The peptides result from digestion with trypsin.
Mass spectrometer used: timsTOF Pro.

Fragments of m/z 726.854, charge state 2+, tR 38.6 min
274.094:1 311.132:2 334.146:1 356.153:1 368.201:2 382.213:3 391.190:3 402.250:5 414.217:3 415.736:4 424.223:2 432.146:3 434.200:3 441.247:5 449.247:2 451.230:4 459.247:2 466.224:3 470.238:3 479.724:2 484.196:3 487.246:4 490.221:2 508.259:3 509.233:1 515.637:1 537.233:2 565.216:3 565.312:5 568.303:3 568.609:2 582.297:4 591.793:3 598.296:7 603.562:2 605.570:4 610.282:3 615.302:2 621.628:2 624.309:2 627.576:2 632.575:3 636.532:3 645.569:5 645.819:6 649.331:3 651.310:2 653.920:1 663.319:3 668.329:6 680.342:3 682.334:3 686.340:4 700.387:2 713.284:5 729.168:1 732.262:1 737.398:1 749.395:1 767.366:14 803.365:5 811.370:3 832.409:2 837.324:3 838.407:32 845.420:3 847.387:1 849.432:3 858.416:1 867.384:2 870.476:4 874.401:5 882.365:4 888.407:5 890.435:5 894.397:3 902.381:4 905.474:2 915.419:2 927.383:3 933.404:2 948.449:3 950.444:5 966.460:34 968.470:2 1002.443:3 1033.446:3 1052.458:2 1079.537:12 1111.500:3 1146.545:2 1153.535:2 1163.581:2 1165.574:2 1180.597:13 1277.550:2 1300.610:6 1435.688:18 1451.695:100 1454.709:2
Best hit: SGQTLQASDYLNR
Conf.: 99%
Calculated monoisotopic mass: 1451.7005 Da | Matched intensity: 33% | Cleavages seen: 8 of 12 | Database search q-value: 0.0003 | Residues the ladder does not order: S1-Q3, L11-R13
Matched peaks:
356.153 → b4-H2O
402.250 → y3
487.246 → b5
565.312 → y4
582.297 → y10-NH3^2
615.302 → b6
645.819 → y11-H2O^2
663.319 → y5-NH3
668.329 → b7-H2O
680.342 → y5
686.340 → b7
767.366 → y6
838.407 → y7
888.407 → b9
948.449 → y8-H2O
966.460 → y8
1033.446 → b10-H2O
1079.537 → y9
1146.545 → b11-H2O
1163.581 → y10-NH3
1180.597 → y10